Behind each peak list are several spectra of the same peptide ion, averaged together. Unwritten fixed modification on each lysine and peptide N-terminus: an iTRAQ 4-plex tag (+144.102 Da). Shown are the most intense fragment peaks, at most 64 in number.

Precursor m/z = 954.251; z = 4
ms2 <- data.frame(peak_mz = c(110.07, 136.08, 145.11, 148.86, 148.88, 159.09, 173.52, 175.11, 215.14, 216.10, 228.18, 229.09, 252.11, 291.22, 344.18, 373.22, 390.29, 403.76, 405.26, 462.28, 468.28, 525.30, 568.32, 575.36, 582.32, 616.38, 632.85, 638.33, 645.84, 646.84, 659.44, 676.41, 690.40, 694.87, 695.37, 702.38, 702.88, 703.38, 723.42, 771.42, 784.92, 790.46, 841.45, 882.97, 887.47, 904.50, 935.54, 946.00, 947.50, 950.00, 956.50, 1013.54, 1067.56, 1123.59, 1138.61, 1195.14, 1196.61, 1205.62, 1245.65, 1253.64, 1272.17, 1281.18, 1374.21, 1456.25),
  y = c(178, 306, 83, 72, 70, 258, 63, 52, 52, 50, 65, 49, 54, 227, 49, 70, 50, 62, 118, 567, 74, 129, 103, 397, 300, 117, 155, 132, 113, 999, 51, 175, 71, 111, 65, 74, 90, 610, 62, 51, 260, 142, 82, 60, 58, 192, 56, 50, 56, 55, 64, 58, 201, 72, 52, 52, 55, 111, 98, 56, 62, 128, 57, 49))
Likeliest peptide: EKLFENNELYITELLHNTAWYNNTLGNK (near certain)
Calculated monoisotopic mass: 3812.9739 Da
Intensity explained: 81%
Residues the ladder does not order: E1-L3, T12-E13, L14-N17
Peak labels: Imm-H at 110.07, Imm-Y at 136.08, whole tag at 145.11, Imm-W at 159.09, internal IT at 215.14, internal NT at 216.10, internal NN at 229.09, internal HN at 252.11, y1 at 291.22, internal ITE at 344.18, b4++ at 403.76, y2 at 405.26, y3 at 462.28, b5++ at 468.28, b6++ at 525.30, y4 at 575.36, b7++ at 582.32, b8-NH3++ at 638.33, b8++ at 646.84, b3 at 659.44, y5 at 676.41, b9-NH3++ at 694.87, b9-NH3++ M+1 at 695.37, b9++ at 703.38, b10++ at 784.92, y6 at 790.46, b11++ at 841.45, b12-H2O++ at 882.97, y7-NH3 at 887.47, y7 at 904.50, b5 at 935.54, b13-H2O++ at 947.50, p-NH3++++ at 950.00, b13++ at 956.50, y8 at 1067.56, y18++ at 1123.59, b17++ at 1195.14, y19-NH3++ at 1196.61, b18++ at 1245.65, y9 at 1253.64, b19-H2O++ at 1272.17, b19++ at 1281.18, b20++ at 1374.21

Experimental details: Material from Plasmodium falciparum was analysed. MS/MS fragmentation: HCD.